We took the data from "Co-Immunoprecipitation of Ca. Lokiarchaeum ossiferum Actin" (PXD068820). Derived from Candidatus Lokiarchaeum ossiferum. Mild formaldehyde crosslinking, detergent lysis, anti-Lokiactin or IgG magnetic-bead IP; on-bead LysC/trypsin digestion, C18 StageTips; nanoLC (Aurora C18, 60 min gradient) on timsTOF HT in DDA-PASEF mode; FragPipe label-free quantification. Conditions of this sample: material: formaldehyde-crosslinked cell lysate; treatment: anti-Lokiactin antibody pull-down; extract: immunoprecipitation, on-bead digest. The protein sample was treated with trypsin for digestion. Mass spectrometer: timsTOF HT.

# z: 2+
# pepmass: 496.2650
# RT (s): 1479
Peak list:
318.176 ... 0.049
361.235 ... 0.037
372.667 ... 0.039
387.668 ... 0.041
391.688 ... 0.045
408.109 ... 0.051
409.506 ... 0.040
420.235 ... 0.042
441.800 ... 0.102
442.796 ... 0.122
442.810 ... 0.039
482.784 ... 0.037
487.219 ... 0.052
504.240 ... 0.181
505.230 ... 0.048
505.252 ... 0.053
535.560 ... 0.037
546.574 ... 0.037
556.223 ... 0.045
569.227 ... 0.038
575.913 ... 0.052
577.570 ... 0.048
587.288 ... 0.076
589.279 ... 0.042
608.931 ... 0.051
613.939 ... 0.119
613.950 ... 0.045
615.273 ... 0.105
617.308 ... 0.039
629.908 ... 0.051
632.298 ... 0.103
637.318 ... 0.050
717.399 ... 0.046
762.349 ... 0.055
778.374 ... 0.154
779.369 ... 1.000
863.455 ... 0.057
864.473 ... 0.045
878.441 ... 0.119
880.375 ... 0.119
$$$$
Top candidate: IVFQGENGK (prob. 0.99)
Calculated mass: 990.5134 Da | Precursor error: +2.0 ppm | Explained intensity: 47% | Protein: Thiol:disulfide interchange protein DsbD (NEF87_001335, A0ABY6HNR5) | Species: Candidatus Lokiarchaeum
Annotation:
- 318.176: y3
- 504.240: y5
- 632.298: y6
- 779.369: y7
- 878.441: y8
- 487.219: y5-NH3
- 615.273: y6-NH3
- 762.349: y7-NH3